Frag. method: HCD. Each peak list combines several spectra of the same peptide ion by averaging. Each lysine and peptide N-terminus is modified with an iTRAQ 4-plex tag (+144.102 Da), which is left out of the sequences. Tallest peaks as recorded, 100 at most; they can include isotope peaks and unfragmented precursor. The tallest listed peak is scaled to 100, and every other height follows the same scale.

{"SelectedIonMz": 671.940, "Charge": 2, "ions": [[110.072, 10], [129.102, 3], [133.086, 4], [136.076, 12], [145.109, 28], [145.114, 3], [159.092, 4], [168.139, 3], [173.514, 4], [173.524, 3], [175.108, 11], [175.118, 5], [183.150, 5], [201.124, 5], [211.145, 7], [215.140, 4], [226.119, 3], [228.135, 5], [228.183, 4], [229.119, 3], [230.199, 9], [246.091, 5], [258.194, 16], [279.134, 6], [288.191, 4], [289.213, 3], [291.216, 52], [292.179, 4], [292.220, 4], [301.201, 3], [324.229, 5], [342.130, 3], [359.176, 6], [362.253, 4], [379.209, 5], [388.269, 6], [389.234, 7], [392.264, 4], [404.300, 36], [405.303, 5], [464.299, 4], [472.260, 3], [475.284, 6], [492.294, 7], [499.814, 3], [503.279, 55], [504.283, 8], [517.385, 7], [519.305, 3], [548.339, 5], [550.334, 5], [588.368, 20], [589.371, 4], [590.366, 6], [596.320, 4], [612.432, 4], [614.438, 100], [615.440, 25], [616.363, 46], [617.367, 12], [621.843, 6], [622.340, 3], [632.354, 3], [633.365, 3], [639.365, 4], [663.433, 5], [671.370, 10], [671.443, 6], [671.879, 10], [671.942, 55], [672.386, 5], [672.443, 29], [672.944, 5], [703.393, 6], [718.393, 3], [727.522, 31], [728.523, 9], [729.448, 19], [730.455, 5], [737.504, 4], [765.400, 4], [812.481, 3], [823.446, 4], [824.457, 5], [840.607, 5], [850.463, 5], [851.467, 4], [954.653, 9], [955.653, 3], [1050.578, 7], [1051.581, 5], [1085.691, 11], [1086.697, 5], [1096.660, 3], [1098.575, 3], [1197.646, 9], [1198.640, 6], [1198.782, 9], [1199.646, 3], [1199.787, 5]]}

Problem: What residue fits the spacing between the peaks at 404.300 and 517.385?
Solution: Taking the difference yields 113.085, in agreement with leucine or isoleucine (L/I), residue mass 113.084.

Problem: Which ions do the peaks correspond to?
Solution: y(1) 291.216, y(2) 404.300, y(3) 517.385, y(4) 614.438, y(5) 727.522, y(6) 840.607, y(7) 954.653, y(8) 1085.691, b(1) 258.194, b(2) 389.234, b(3) 503.279, b(4) 616.363, b(5) 729.448, a(1) 230.199, a(3) 475.284, a(4) 588.368, precursor-NH3++ 663.433, precursor++ 671.942, int. LP-CO 183.150, int. LP 211.145, int. NI 228.135, int. MN 246.091, int. ILP 324.229, int. MNI 359.176, int. MNIL 472.260, whole tag 145.109, y(1) 13C 292.220, y(2) 13C 405.303, b(3) 13C 504.283, a(4) 13C 589.371, y(4) 13C 615.440, b(4) 13C 617.367, precursor++ 13C 672.443, precursor++ 13C2 672.944, y(5) 13C 728.523, b(5) 13C 730.455, y(7) 13C 955.653, y(8) 13C 1086.697

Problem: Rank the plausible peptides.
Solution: LMNILPLLK (99%)

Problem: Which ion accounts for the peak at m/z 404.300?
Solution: What appears at m/z 404.300 is y(2), namely the last 2 residues (LK), charge 1+.

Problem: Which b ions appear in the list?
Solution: b1, b2, b3, b4 and b5.

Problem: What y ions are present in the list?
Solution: y1, y2, y3, y4, y5, y6, y7 and y8.